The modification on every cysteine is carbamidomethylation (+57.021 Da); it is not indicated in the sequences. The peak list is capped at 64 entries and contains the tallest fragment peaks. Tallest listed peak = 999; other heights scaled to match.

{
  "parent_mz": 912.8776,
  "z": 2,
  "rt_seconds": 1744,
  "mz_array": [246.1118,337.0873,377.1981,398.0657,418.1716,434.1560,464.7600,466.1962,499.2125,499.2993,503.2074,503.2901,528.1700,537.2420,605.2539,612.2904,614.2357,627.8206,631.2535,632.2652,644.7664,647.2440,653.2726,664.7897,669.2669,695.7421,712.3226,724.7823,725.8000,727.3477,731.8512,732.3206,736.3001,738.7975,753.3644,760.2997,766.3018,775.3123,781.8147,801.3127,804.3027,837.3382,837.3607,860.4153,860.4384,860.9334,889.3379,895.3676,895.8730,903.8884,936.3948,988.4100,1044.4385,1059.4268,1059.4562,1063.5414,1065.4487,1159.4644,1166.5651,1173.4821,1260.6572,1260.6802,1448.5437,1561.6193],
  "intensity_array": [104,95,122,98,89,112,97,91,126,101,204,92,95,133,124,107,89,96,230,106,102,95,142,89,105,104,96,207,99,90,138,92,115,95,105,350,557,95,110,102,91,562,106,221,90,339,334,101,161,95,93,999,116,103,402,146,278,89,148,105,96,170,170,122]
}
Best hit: DKEEEEEVAGGDCIGST, high
PTMs: only the fixed ones
Formula: C71H113N19O35S
Precursor error: +2.2 ppm
Bonds covered: 9 of 16
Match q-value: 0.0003
Peptide ends: one end was not made by the enzyme
Order not fixed by the main ion series: D1-E5, G15-T17
Assigned peaks:
988.4100 b8
837.3382 y9
766.3018 y8
1059.4562 b9
760.2997 b6
889.3379 b7
1065.4487 y11
631.2535 b5
724.7823 b13^2+
1448.5437 b13
537.2420 y5
377.1981 y4
1561.6193 b14
1173.4821 b11
246.1118 y3-18
644.7664 b12^2+
801.3127 b15-17^2+
903.8884 parent-18^2+
936.3948 y10
418.1716 internal CIGS
614.2357 b5-17

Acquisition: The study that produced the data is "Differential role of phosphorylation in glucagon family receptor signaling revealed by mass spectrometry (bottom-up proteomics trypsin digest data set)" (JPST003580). Species sampled: Homo sapiens. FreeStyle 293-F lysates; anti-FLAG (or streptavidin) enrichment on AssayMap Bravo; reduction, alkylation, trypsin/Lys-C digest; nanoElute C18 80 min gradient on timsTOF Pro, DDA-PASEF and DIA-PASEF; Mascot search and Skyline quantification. Experimental condition: strain: FreeStyle 293-F; material: cells; treatment: vehicle (DMSO); time: 10 min. Protease for the digest: trypsin.